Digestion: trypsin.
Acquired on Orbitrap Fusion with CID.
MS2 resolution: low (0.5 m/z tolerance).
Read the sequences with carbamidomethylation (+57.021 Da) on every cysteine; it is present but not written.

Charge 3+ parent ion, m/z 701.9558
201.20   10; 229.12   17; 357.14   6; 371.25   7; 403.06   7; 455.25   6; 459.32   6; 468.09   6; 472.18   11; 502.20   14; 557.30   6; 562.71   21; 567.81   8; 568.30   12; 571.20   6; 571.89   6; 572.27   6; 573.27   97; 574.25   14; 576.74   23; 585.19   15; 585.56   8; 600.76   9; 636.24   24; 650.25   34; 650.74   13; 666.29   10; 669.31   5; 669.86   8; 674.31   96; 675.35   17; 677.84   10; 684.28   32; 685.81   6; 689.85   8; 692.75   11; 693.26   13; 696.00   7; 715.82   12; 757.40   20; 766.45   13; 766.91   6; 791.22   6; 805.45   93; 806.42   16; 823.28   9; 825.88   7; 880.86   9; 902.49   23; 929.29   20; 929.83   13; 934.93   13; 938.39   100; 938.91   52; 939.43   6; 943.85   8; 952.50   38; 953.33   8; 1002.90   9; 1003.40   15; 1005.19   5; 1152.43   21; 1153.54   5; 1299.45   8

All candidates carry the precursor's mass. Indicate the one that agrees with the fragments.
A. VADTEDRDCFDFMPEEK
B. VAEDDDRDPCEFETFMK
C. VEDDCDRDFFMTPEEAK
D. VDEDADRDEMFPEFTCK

Answer: C

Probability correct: 99%
Ion assignments:
201.20  a2 or y2-17
229.12  b2
567.81  b9-18^2
573.27  y5
574.25  y5 M+1
576.74  b9^2
650.25  b10^2
674.31  y6
675.35  y6 M+1
685.81  y11^2
696.00  parent-18^3
715.82  b11^2
757.40  b12-18^2
766.45  b12^2
805.45  y7
806.42  y7 M+1
823.28  y13^2
880.86  y14^2
929.83  y15-17^2 or y15-18^2
934.93  b15-18^2
938.39  y15^2
943.85  b15^2
952.50  y8
953.33  y8 M+1
1003.40  y16^2
1152.43  b9
1153.54  b9 M+1
1299.45  b10